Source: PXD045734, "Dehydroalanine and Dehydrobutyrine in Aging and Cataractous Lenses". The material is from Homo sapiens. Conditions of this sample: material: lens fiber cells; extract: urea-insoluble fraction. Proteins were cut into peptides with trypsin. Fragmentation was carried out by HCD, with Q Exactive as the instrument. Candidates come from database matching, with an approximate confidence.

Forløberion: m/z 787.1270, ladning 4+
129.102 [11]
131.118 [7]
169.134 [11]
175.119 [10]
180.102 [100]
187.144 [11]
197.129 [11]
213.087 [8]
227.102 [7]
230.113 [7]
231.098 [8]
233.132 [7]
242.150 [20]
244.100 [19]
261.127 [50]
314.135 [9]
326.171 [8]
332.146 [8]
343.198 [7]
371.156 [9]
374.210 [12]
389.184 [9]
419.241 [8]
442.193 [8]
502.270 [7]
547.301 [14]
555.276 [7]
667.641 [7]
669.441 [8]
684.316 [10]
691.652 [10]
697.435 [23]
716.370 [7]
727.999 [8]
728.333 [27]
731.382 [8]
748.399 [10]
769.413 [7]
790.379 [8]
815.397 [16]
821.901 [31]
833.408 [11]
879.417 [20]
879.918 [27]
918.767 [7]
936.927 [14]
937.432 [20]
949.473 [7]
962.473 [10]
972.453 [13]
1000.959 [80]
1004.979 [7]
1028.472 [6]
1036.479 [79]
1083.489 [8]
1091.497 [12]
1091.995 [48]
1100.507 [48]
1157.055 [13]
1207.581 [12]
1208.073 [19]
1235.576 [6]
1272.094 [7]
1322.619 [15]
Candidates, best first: {"LM[Oxidation]LQTETIQAGADDFKERYENEQPFR": "99%"}
PTMs: oxidation on M2 | Molecular formula: C136H209N37O47S | Monoisotopic mass: 3144.4822 Da | Intensity explained: 69% | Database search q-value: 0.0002 | Protein: Phakinin (BFSP2, Q13515) | Protein's organism: Homo sapiens | Neutral mass: 3144.479 Da | Residues the ladder does not order: L1-M2, F15-K16, E17-E20, P24-F25
Identified fragments: 175.119: y1 | 419.241: y3 | 547.301: y4 | 790.379: y6 | 684.316: y10(2+) | 821.901: y12(2+) | 879.417: y13(2+) | 936.927: y14(2+) | 972.453: y15(2+) | 1000.959: y16(2+) | 667.641: y16(3+) | 1036.479: y17(2+) | 1100.507: y18(2+) | 1157.055: y19(2+) | 1207.581: y20(2+) | 1272.094: y21(2+) | 1322.619: y22(2+) | 962.473: y24(3+) | 261.127: b2 | 374.210: b3 | 502.270: b4 | 833.408: b7 | 1235.576: b21(2+) | 1091.497: y18-H2O(2+) | 1091.995: y18-NH3(2+) | 197.129: b2-CH4SO | 769.413: b7-CH4SO | 815.397: b7-H2O | 233.132: a2 | 213.087: TE-H2O internal | 230.113: QT internal | 231.098: TE internal | 242.150: LQ internal | 314.135: TET-H2O internal | 332.146: TET internal | 343.198: LQT internal | 389.184: M[Oxidation]LQ internal | 879.918: y13(2+) isotope | 937.432: y14(2+) isotope | 1208.073: y20(2+) isotope